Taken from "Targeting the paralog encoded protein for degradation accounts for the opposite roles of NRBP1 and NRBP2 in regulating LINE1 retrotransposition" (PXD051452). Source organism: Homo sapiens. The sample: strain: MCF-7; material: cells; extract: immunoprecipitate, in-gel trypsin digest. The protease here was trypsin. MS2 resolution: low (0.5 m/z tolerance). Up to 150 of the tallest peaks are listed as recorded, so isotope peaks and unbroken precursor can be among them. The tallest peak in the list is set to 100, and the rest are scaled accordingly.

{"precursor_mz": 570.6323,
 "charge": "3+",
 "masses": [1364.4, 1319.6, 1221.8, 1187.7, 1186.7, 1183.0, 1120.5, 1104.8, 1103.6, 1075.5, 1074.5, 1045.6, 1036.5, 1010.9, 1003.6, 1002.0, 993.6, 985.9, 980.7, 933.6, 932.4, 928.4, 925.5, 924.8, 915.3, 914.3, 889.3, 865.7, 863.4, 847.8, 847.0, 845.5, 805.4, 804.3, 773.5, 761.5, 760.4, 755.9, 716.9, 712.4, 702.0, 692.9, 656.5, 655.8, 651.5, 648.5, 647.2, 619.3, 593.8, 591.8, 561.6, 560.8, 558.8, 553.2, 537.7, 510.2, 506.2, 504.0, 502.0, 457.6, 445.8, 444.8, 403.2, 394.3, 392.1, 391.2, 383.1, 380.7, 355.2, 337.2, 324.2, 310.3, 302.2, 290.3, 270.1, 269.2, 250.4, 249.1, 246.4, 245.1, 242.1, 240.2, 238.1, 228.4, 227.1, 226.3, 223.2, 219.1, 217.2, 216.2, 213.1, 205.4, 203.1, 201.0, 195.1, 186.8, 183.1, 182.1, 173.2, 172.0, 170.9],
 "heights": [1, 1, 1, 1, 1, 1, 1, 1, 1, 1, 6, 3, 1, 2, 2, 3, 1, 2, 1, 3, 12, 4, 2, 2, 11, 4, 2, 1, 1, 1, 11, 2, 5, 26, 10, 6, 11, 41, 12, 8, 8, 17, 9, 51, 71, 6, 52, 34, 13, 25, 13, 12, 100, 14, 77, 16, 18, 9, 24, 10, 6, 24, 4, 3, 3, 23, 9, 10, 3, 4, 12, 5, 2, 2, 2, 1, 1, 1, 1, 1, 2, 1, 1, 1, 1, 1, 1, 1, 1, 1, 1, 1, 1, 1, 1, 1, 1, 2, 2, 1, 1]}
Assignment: QASIQHIQNAIDTE(+14.02)K (90%)
Matched intensity: 61%; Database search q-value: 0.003; Source protein: ATP synthase peripheral stalk subunit b, mitochondrial (ATP5PB, P24539); Position in protein: 140-154
Peak labels: 310.3 y5++, 380.7 b7-H2O++, 383.1 b4-NH3, 391.2 y3, 392.1 y3 isotope, 444.8 b8-H2O++, 457.6 y8-H2O++, 502.0 b9-H2O++, 506.2 y4, 510.2 b5-H2O, 537.7 b10-H2O++ or b10-NH3++, 591.8 y10++, 593.8 b11-H2O++, 619.3 y5, 651.5 b12-H2O++, 655.8 y11++, 702.0 b13-H2O++, 712.4 y12++, 755.9 y13++, 760.4 b7-H2O, 761.5 b7-H2O isotope, 773.5 b14-H2O++, 804.3 y7, 805.4 y7 isotope, 932.4 y8, 933.6 y8 isotope, 1045.6 y9, 1074.5 b10-NH3, 1075.5 b10-NH3 isotope